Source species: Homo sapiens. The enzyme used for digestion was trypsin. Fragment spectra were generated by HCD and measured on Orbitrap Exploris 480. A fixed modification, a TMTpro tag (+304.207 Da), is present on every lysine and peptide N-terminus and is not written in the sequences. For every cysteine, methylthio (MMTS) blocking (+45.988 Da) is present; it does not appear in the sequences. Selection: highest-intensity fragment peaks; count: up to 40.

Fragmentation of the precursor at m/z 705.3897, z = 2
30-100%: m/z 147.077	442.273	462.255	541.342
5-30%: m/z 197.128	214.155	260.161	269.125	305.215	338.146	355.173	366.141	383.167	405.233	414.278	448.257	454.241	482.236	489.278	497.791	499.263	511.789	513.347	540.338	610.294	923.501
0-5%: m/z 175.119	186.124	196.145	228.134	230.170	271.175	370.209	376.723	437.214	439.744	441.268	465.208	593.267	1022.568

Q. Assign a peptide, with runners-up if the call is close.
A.
- HVPGGGNVQIQ (prob. 0.99)

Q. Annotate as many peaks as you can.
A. 541.342 b2, 442.273 b1, 462.255 b7 2+, 147.077 y1, 383.167 internal PGGGN, 414.278 a1, 513.347 a2, 482.236 internal PGGGNV, 511.789 b8 2+, 405.233 b6 2+, 923.501 b7, 260.161 y2, 269.125 internal PGGG, 305.215 whole tag, 197.128 internal VP, 1022.568 b8, 370.209 y3-H2O, 228.134 internal VQ, 376.723 b5 2+

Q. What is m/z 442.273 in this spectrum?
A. The identity of the m/z 442.273 peak is b1: the first residue (H), charge 1+.

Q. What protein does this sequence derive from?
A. Microtubule-associated protein 4 (MAP4, P27816), residues 1016 to 1026.

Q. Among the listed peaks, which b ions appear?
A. b1, b2, b5, b6, b7 and b8.